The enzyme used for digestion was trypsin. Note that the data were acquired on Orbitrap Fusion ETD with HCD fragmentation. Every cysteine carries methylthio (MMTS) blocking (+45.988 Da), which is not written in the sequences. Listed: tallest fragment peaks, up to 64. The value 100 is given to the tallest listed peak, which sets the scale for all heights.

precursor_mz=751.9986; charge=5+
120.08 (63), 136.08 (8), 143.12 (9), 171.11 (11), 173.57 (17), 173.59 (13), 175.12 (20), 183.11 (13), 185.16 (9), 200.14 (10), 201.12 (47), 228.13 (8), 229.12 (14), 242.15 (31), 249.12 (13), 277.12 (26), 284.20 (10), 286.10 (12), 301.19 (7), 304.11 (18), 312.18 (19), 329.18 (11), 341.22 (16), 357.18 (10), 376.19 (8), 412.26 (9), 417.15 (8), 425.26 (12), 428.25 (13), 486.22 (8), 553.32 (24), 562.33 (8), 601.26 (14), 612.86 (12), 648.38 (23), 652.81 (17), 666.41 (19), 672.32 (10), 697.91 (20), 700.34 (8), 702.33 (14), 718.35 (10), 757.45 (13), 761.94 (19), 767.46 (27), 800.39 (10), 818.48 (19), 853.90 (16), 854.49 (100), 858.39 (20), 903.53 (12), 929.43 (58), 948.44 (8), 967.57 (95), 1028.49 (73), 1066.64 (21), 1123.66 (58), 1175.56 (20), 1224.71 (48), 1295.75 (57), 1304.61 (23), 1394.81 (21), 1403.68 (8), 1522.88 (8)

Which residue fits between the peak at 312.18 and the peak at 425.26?
The residue matching the gap of 113.08 is leucine or isoleucine (L/I), residue mass 113.08.

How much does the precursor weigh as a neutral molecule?
3754.957 Da, from (m/z − 1.00728) × 5.

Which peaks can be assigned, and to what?
y1 +R	175.12
y2 +H	312.18
y3 +I	425.26
y4 +Q	553.32
y5 +L	666.41
y6 +T	767.46
y7 +S	854.49
y8 +I	967.57
y9 +V	1066.64
y10 +G	1123.66
y10^2	562.33
y11 +T	1224.71
y11^2	612.86
y12 +A	1295.75
y12^2	648.38
y13 +V	1394.81
y13^2	697.91
y14 +Q	1522.88
y14^2	761.94
y15^2 +L	818.48
y17^2 +AV	903.53
b2 +DL	229.12
b3 +Q	357.18
b4 +E	486.22
b7 +DKE	858.39
b8 +A	929.43
b9 +V	1028.49
b10 +F	1175.56
b11 +E	1304.61
b11^2	652.81
b12 +V	1403.68
b12^2	702.33
b15^2 +SDT	853.90
a2	201.12
a3	329.18
AV-28 internal	143.12
AV internal	171.11
QV-28 internal	200.14
QV internal	228.13
LQ internal	242.15
FE-28 internal	249.12
FE internal	277.12
IAV internal	284.20
SDT-18 internal	286.10
SDT internal	304.11
VLQ internal	341.22
VFE internal	376.19
AVLQ internal	412.26
KEAV internal	428.25
Imm-F	120.08

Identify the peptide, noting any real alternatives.
DLQEDKEAVFEVSDTMIAVLQVATGVISTLQIHR
Reliability: 99%
Alternatives: -

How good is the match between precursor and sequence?
The calculated m/z equals 751.9963; accordingly, the error equals +3.1 ppm.